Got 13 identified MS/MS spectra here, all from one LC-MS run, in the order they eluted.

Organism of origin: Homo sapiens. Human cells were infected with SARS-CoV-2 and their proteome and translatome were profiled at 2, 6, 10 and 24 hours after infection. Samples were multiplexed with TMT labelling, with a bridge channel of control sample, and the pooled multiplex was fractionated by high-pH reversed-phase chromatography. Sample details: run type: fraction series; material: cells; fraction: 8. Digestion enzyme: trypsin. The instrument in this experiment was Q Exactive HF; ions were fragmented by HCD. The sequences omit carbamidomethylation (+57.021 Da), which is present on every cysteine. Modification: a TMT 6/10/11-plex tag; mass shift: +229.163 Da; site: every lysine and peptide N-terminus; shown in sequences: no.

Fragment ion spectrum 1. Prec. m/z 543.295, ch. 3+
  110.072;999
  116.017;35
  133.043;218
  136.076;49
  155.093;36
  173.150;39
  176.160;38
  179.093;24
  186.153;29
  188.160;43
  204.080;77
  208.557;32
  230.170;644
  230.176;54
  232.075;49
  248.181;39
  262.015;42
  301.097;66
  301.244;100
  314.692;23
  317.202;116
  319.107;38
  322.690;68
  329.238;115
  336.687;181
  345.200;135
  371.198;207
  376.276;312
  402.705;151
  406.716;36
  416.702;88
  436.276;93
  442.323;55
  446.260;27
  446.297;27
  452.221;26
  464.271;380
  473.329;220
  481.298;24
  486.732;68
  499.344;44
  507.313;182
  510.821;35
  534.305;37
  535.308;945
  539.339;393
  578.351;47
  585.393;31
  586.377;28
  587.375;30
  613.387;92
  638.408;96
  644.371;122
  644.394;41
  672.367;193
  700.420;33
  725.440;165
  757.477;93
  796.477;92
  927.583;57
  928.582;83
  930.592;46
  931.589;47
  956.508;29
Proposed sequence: SFAHCASVYK, 99%
Molecular formula: C68[13C]8H116N16[15N]2O19S | Bonds covered: 9 of 9 | From protein: Mitochondrial Rho GTPase 2 (RHOT2, Q8IXI1) | Residues: 500-509 | Species: Homo sapiens
Assignments: H immonium = 110.072, b3 = 535.308, cleaved tag = 230.170, y2 = 539.339, b2 = 464.271, y1 = 376.276, C(cam) immonium = 133.043, b4 = 672.367, a3 = 507.313, b4^2+ = 336.687, y4 = 725.440, a4 = 644.371, b1 = 317.202, y3 = 638.408, a2 = 436.276, y5 = 796.477, b5^2+ = 416.702, int. CA-CO = 204.080, b7-H2O^2+ = 486.732, int. CAS-H2O = 301.097, Y immonium = 136.076, int. CA = 232.075, int. CAS = 319.107, y6 = 956.508, b2-H2O = 446.260, b6^2+ = 452.221

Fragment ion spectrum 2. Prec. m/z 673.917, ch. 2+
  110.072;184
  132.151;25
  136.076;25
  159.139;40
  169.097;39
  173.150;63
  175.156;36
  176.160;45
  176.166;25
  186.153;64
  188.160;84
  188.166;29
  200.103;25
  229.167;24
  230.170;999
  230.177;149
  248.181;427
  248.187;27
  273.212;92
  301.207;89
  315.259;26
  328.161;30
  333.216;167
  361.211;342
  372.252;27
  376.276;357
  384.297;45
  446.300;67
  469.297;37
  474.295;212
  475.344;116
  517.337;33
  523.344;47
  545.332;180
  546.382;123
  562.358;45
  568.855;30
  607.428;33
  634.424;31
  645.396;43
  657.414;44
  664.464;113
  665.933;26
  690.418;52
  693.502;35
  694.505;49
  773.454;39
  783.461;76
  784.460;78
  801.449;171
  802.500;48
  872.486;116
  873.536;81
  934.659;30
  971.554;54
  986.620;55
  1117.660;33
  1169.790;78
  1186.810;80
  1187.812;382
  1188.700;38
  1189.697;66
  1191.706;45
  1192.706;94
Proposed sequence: MLAQQAVK, 99%
Molecular formula: C54[13C]8H109N13[15N]2O15S | Bonds covered: 6 of 7 | From protein: Dolichyl-diphosphooligosaccharide--protein glycosyltransferase subunit 2 (RPN2, P04844) | Residues: 620-627 | Species: Homo sapiens
Assignments: cleaved tag = 230.170, y1 = 376.276, b1 = 361.211, b2 = 474.295, b3 = 545.332, b5 = 801.449, a1 = 333.216, y3 = 546.382, b6 = 872.486, y2 = 475.344, y6 = 873.536, a2 = 446.300, y7 = 986.620, b7 = 971.554, y5 = 802.500, y4-NH3 = 657.414, a5 = 773.454, a3 = 517.337, int. AQQ = 328.161

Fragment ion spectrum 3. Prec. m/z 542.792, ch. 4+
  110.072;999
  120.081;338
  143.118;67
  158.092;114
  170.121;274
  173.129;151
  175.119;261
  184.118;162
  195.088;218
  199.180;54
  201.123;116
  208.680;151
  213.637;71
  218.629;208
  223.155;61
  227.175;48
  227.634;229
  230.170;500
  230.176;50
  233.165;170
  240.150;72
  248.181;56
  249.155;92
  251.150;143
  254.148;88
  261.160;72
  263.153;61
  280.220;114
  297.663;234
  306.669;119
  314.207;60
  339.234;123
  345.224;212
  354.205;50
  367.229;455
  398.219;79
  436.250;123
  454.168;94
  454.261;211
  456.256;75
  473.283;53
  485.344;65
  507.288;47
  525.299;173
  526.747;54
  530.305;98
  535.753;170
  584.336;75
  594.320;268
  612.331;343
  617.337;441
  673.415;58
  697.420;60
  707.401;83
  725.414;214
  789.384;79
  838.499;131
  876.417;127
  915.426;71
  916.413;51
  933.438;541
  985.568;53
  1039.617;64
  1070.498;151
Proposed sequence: HSASLIFLHGSGDSGQGLR, 99%
Molecular formula: C91[13C]4H151N28[15N]O29 | Bonds covered: 16 of 18 | From protein: Lysophospholipase-like protein 1 (LYPLAL1, Q5VWZ2) | Residues: 20-38 | Species: Homo sapiens
Assignments: H immonium = 110.072, y10 = 933.438, cleaved tag = 230.170, b1 = 367.229, y6 = 617.337, b4 = 612.331, F immonium = 120.081, b4-H2O = 594.320, y1 = 175.119, b4-H2O^2+ = 297.663, b2^2+ = 227.634, int. HG = 195.088, b5 = 725.414, y3 = 345.224, b2 = 454.261, b2-H2O^2+ = 218.629, b3 = 525.299, y11^2+ = 535.753, int. IF-CO = 233.165, b1^2+ = 184.118, y11 = 1070.498, int. SL-CO = 173.129, int. LH = 251.150, b6 = 838.499, y9 = 876.417, a1 = 339.234, b2-H2O = 436.250, b4^2+ = 306.669, int. SL = 201.123, y1-NH3 = 158.092, y5 = 530.305, b3-H2O^2+ = 254.148, b5-H2O = 707.401, int. FLH = 398.219, y8 = 789.384, a4 = 584.336, y4-NH3 = 456.256, int. IF = 261.160, y10-H2O = 915.426, int. LH-CO = 223.155, b3^2+ = 263.153, int. SLI = 314.207, a5 = 697.420, int. LI-CO = 199.180, y11-H2O^2+ = 526.747, b7 = 985.568, y4 = 473.283, y10-NH3 = 916.413, b5-H2O^2+ = 354.205, int. LI = 227.175, b3-H2O = 507.288

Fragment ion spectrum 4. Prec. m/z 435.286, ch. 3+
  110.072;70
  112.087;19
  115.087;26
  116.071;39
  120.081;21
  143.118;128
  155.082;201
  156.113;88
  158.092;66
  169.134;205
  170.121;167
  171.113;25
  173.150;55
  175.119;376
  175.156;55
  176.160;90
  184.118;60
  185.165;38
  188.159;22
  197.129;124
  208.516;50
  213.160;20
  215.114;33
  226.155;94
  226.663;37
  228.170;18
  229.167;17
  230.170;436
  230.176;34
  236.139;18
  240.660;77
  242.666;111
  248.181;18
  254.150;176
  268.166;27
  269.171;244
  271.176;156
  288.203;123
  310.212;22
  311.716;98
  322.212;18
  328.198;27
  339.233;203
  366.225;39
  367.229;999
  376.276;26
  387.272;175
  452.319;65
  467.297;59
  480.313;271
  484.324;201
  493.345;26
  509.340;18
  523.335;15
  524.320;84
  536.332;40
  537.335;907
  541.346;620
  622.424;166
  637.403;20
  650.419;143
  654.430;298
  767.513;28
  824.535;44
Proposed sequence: HLGILGPVIR, 99%
Molecular formula: C58[13C]4H107N16[15N]O13 | Bonds covered: 9 of 9 | From protein: Hephaestin (HEPH, Q9BQS7) | Residues: 452-461 | Species: Homo sapiens
Assignments: b1 = 367.229, b3 = 537.335, y5 = 541.346, cleaved tag = 230.170, y1 = 175.119, y6 = 654.430, b2 = 480.313, b3^2+ = 269.171, int. PV-CO = 169.134, a1 = 339.233, int. GP = 155.082, y4 = 484.324, int. GPV = 254.150, y3 = 387.272, a4 = 622.424, y5^2+ = 271.176, b4 = 650.419, int. LG-CO = 143.118, int. PV = 197.129, y2 = 288.203, y4^2+ = 242.666, y5-NH3 = 524.320, b2^2+ = 240.660, H immonium = 110.072, y1-NH3 = 158.092, a2 = 452.319, b1^2+ = 184.118, y4-NH3 = 467.297, y8 = 824.535, int. VI-CO = 185.165, y7 = 767.513, int. LGP = 268.166, int. LG = 171.113, int. PVI = 310.212, y6-NH3 = 637.403, int. VI = 213.160, R-NH3 immonium = 112.087, a3 = 509.340

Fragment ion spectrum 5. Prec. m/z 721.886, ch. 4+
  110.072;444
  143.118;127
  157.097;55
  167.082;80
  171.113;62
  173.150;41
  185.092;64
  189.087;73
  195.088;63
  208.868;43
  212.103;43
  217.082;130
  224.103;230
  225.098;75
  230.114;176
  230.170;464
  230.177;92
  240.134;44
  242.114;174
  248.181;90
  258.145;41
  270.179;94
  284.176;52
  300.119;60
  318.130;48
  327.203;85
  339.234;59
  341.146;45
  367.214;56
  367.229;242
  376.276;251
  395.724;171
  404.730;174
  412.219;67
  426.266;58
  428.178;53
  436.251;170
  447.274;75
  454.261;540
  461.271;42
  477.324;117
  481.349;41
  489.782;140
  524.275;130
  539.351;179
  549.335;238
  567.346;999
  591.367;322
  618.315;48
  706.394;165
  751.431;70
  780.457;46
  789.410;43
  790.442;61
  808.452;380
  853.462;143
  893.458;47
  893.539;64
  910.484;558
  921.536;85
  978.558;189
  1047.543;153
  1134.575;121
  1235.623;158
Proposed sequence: HSLPSGLGLSETQITSHGFDNTK, 99%
Molecular formula: C120[13C]8H204N32[15N]2O41 | Bonds covered: 17 of 22 | From protein: Arfaptin-1 (ARFIP1, P53367) | Residues: 35-57 | Species: Homo sapiens
Assignments: b3 = 567.346, y6 = 910.484, b2 = 454.261, cleaved tag = 230.170, H immonium = 110.072, b6 = 808.452, y3 = 591.367, y1 = 376.276, b1 = 367.229, b3-H2O = 549.335, int. PSG-H2O = 224.103, b8 = 978.558, a3 = 539.351, int. TQ = 230.114, int. PSG = 242.114, b6^2+ = 404.730, b6-H2O^2+ = 395.724, b2-H2O = 436.251, y4 = 706.394, y9 = 1235.623, y7 = 1047.543, y5 = 853.462, b8^2+ = 489.782, int. SE = 217.082, y7^2+ = 524.275, int. GL-CO = 143.118, y8 = 1134.575, y2 = 477.324, b7 = 921.536, int. PS-H2O = 167.082, int. SH = 225.098, int. TS = 189.087, b5 = 751.431, int. PSGLG = 412.219, int. PS = 185.092, a7 = 893.539, int. HG = 195.088, int. GL = 171.113, b6-H2O = 790.442, int. SET-H2O = 300.119, a1 = 339.234, a2 = 426.266, b5-H2O^2+ = 367.214, int. PS-CO = 157.097, b3^2+ = 284.176, int. SET = 318.130, y9^2+ = 618.315, y6-NH3 = 893.458, a6 = 780.457, int. SGL-H2O = 240.134, y12^2+ = 789.410, int. TQ-H2O = 212.103, b7^2+ = 461.271, int. SGL = 258.145

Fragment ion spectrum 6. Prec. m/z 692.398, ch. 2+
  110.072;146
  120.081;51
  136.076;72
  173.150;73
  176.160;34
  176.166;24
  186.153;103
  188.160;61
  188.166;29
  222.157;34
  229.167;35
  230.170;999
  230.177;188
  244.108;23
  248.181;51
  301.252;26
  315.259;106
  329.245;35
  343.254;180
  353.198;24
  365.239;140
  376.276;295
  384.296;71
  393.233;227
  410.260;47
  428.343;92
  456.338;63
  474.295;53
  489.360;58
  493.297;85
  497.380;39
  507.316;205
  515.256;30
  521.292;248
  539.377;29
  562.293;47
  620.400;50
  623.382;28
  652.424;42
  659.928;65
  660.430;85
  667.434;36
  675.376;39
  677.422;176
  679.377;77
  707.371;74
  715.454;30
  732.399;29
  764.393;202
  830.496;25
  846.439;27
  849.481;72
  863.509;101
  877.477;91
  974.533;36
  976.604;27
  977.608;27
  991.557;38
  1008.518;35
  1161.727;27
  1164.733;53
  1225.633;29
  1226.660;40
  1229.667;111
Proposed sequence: YQWGIMK, 99%
Molecular formula: C60[13C]8H104N12[15N]2O14S | Bonds covered: 6 of 6 | From protein: Leucine--tRNA ligase, cytoplasmic (LARS1, Q9P2J5) | Residues: 156-162 | Species: Homo sapiens
Assignments: cleaved tag = 230.170, y1 = 376.276, b2 = 521.292, b1 = 393.233, y2 = 507.316, b4 = 764.393, y4 = 677.422, a1 = 365.239, y5 = 863.509, b5 = 877.477, a2 = 493.297, a3 = 679.377, b3 = 707.371, Y immonium = 136.076, a5 = 849.481, y3 = 620.400, y6 = 991.557, y6-NH3 = 974.533, b6 = 1008.518

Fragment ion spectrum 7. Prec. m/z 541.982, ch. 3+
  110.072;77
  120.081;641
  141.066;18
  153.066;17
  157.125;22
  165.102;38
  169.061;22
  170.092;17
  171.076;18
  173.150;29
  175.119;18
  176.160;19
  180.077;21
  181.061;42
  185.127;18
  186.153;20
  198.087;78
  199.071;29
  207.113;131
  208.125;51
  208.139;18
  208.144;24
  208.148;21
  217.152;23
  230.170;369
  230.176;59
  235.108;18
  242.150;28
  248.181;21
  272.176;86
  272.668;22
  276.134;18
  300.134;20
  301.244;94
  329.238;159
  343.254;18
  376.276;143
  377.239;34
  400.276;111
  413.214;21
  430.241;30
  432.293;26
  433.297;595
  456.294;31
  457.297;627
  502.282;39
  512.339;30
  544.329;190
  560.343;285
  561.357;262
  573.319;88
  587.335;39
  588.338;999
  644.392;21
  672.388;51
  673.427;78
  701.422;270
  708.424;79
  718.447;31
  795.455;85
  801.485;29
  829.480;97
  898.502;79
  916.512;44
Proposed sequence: VAGMLQSFQGK, 99%
Molecular formula: C67[13C]8H124N16[15N]2O19S | Bonds covered: 10 of 10 | From protein: NADH-ubiquinone oxidoreductase 75 kDa subunit, mitochondrial (NDUFS1, P28331) | Residues: 326-336 | Species: Homo sapiens
Assignments: b4 = 588.338, F immonium = 120.081, b3 = 457.297, y2 = 433.297, cleaved tag = 230.170, a4 = 560.343, b5 = 701.422, y3 = 561.357, y3-NH3 = 544.329, b1 = 329.238, y1 = 376.276, int. SF-CO = 207.113, b2 = 400.276, b6 = 829.480, a1 = 301.244, y5 = 795.455, b7-H2O = 898.502, y4 = 708.424, a5 = 673.427, b7 = 916.512, a6 = 801.485, int. LQ = 242.150, y2^2+ = 217.152, y3-NH3^2+ = 272.668, int. SF = 235.108, int. FQ = 276.134

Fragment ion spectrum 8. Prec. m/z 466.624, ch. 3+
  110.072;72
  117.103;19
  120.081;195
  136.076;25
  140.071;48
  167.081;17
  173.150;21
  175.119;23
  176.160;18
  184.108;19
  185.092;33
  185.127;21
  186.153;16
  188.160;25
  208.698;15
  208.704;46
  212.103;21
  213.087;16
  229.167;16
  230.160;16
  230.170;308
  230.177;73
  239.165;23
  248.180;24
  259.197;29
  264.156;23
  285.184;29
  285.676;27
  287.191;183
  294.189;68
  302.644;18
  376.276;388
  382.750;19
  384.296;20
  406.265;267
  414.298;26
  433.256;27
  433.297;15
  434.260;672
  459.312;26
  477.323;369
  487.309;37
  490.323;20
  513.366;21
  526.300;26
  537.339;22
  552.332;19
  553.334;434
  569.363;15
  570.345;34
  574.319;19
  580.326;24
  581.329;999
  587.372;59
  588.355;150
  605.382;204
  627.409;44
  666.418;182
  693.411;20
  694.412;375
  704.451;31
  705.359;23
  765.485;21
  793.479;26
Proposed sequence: GFFLVQTK, 99%
Molecular formula: C62[13C]8H110N12[15N]2O15 | Bonds covered: 7 of 7 | From protein: Protein XRP2 (RP2, O75695) | Residues: 261-268 | Species: Homo sapiens
Assignments: b3 = 581.329, b2 = 434.260, a3 = 553.334, y1 = 376.276, b4 = 694.412, y2 = 477.323, cleaved tag = 230.170, a2 = 406.265, y3 = 605.382, F immonium = 120.081, b1 = 287.191, a4 = 666.418, y3-NH3 = 588.355, y3-H2O^2+ = 294.189, y3-H2O = 587.372, y4 = 704.451, a1 = 259.197, b5 = 793.479, y2-H2O = 459.312, y2^2+ = 239.165, a5 = 765.485, y2-H2O^2+ = 230.160

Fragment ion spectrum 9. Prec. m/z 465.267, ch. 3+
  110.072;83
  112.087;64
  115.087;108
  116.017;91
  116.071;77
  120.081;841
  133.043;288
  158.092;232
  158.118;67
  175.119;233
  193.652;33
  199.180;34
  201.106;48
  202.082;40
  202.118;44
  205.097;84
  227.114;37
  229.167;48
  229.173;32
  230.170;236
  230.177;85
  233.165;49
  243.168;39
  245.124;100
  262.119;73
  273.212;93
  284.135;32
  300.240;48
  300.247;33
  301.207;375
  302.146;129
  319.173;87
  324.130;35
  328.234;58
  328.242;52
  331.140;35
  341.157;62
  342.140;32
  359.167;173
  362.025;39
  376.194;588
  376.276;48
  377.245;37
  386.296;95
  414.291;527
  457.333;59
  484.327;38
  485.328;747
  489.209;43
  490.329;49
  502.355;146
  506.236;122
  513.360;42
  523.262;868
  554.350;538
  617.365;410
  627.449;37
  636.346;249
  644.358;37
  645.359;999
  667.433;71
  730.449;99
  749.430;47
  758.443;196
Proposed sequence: AIACLLFGGSR, 99%
Molecular formula: C59[13C]4H105N16[15N]O16S | Bonds covered: 9 of 10 | From protein: DNA replication licensing factor MCM5 (MCM5, P33992) | Residues: 352-362 | Species: Homo sapiens
Assignments: b4 = 645.359, y5 = 523.262, F immonium = 120.081, b3 = 485.328, y4 = 376.194, b2 = 414.291, a4 = 617.365, b1 = 301.207, C(cam) immonium = 133.043, y6 = 636.346, cleaved tag = 230.170, y1 = 175.119, y1-NH3 = 158.092, b5 = 758.443, y4-NH3 = 359.167, y3-NH3 = 302.146, y5-NH3 = 506.236, y2-NH3 = 245.124, a5 = 730.449, a2 = 386.296, a1 = 273.212, y3 = 319.173, int. FG = 205.097, int. FGG = 262.119, R-NH3 immonium = 112.087, a3 = 457.333, y7 = 749.430, int. GGS = 202.082

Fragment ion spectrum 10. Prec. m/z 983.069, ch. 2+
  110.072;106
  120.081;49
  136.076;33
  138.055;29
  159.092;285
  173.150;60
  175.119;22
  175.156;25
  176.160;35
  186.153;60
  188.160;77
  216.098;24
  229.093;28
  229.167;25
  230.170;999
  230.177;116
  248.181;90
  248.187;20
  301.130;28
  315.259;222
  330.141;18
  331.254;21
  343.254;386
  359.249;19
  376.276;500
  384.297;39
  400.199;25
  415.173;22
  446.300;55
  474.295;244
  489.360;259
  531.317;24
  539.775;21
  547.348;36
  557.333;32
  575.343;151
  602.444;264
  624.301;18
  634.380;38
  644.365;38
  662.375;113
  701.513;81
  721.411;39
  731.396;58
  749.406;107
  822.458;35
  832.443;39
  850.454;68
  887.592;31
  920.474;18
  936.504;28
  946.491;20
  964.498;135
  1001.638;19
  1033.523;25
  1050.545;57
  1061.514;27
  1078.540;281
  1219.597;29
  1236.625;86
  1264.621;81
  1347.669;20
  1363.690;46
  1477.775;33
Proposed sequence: LMTSSTNNWVLIK, 99%
Molecular formula: C83[13C]8H151N19[15N]2O24S | Bonds covered: 12 of 12 | From protein: AP-3 complex subunit delta-1 (AP3D1, O14617) | Residues: 228-240 | Species: Homo sapiens
Assignments: cleaved tag = 230.170, y1 = 376.276, b1 = 343.254, W immonium = 159.092, b8 = 1078.540, y3 = 602.444, y2 = 489.360, b2 = 474.295, a1 = 315.259, b3 = 575.343, b7 = 964.498, b4 = 662.375, b5 = 749.406, a9 = 1236.625, b9 = 1264.621, y4 = 701.513, b6 = 850.454, b5-H2O = 731.396, a8 = 1050.545, a2 = 446.300, b10 = 1363.690, a5 = 721.411, b6-H2O = 832.443, a4 = 634.380, b4-H2O = 644.365, a3 = 547.348, a6 = 822.458, b3-H2O = 557.333, y5 = 887.592, int. NW = 301.130, a7 = 936.504, int. NN = 229.093, b8-NH3 = 1061.514, int. NWV = 400.199, int. TN = 216.098, int. NNW = 415.173, b7-H2O = 946.491, y6 = 1001.638, y1-NH3 = 359.249, int. TNN = 330.141

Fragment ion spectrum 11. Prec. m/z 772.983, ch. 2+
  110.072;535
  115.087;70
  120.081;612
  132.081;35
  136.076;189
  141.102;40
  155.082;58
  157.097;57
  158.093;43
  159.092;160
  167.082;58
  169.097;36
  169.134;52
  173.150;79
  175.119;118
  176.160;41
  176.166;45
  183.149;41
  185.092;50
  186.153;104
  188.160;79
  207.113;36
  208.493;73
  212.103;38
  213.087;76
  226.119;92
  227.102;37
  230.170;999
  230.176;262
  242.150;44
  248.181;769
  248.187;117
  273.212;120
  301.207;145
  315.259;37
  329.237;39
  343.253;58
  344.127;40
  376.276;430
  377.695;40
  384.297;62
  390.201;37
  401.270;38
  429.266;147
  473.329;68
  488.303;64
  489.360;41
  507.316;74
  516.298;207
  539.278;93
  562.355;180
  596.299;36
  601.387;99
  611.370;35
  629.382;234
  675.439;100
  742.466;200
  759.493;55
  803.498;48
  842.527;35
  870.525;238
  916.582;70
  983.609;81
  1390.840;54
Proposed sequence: AQSLLQLWK, 99%
Molecular formula: C67[13C]8H123N15[15N]2O17 | Bonds covered: 8 of 8 | From protein: Nesprin-2 (SYNE2, Q8WXH0) | Residues: 5380-5388 | Species: Homo sapiens
Assignments: cleaved tag = 230.170, y1 = 376.276, b6 = 870.525, b4 = 629.382, b3 = 516.298, b5 = 742.466, y2 = 562.355, W immonium = 159.092, b2 = 429.266, b1 = 301.207, a1 = 273.212, y3 = 675.439, a4 = 601.387, b7 = 983.609, y5 = 916.582, a3 = 488.303, y4 = 803.498, a2 = 401.270, a6 = 842.527, b4-H2O = 611.370

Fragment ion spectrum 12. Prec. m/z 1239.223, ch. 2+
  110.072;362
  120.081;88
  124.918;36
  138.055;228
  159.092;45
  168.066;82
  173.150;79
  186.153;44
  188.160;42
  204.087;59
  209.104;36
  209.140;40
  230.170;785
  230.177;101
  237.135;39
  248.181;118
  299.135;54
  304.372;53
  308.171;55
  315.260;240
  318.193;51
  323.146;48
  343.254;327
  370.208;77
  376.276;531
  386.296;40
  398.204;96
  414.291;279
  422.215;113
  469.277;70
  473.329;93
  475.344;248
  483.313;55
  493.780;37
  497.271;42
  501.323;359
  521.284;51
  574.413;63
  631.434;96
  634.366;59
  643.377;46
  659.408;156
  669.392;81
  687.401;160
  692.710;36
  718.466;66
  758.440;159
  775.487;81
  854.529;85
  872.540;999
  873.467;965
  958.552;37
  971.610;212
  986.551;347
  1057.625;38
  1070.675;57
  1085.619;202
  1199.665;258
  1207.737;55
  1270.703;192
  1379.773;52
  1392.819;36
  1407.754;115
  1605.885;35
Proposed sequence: IASWADLVNAHVVPGSGVVK, 99%
Molecular formula: C108[13C]8H187N27[15N]2O30 | Bonds covered: 19 of 19 | From protein: Uridine 5'-monophosphate synthase (UMPS, P11172) | Residues: 333-352 | Species: Homo sapiens
Assignments: y7 = 872.540, b6 = 873.467, cleaved tag = 230.170, y1 = 376.276, H immonium = 110.072, b3 = 501.323, b7 = 986.551, b1 = 343.254, b2 = 414.291, b9 = 1199.665, y2 = 475.344, a1 = 315.260, y8 = 971.610, b8 = 1085.619, b10 = 1270.703, b4 = 687.401, b5 = 758.440, a4 = 659.408, b11 = 1407.754, int. VNAH = 422.215, int. PGSGV = 398.204, y4 = 631.434, a3 = 473.329, y7-H2O = 854.529, y6 = 775.487, b4-H2O = 669.392, y5 = 718.466, y3 = 574.413, y9 = 1070.675, int. AHV = 308.171, b3-H2O = 483.313, y10 = 1207.737, int. PGSG = 299.135, int. NAH = 323.146, W immonium = 159.092, int. PGSGVV = 497.271, a2 = 386.296, int. HV-CO = 209.140, int. HV = 237.135, a8 = 1057.625, a7 = 958.552, y12 = 1392.819, int. AH = 209.104, b13 = 1605.885

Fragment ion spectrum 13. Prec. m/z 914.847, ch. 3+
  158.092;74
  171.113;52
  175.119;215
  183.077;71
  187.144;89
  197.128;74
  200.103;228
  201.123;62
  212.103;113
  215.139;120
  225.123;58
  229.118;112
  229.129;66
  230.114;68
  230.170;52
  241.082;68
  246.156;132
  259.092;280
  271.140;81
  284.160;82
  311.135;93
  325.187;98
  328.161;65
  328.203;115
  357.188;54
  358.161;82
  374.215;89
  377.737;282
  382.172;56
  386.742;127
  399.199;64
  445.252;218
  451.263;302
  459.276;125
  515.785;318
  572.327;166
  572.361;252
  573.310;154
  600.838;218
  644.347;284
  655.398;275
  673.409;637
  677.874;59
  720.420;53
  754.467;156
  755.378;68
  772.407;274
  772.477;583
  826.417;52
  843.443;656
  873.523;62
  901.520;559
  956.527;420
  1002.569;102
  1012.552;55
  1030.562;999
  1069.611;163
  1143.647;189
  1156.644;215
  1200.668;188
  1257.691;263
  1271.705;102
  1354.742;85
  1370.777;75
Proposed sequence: AGTLTVEELGATLTSLLAQAQAQAR, 99%
Molecular formula: C115[13C]4H205N32[15N]O40 | Bonds covered: 22 of 24 | From protein: Epiplakin (EPPK1, P58107) | Species: Homo sapiens
Assignments: b8 = 1030.562, y8 = 843.443, b5 = 673.409, b6 = 772.477, b7 = 901.520, y9 = 956.527, y6 = 644.347, int. EE = 259.092, b5-H2O = 655.398, y7 = 772.407, y12 = 1257.691, b4 = 572.361, int. AQ = 200.103, y4 = 445.252, y11 = 1156.644, y1 = 175.119, b9 = 1143.647, b10 = 1200.668, y10 = 1069.611, b6-H2O = 754.467, y5 = 573.310, y2 = 246.156, b3 = 459.276, int. TL = 215.139, int. GAT-H2O = 212.103, int. VE = 229.118, b11 = 1271.705, a8 = 1002.569, int. TL-CO = 187.144, y3 = 374.215, b12-H2O = 1354.742, int. VEE = 358.161, int. AQA = 271.140, y13 = 1370.777, y1-NH3 = 158.092, int. TL-H2O = 197.128, int. GAT = 230.114, y7-NH3 = 755.378, int. EE-H2O = 241.082, y2-NH3 = 229.129, int. QAQ = 328.161, int. AQAQ = 399.199, a7 = 873.523, int. TV = 201.123, b8-H2O = 1012.552, y3-NH3 = 357.188, cleaved tag = 230.170, y8-NH3 = 826.417, int. LG = 171.113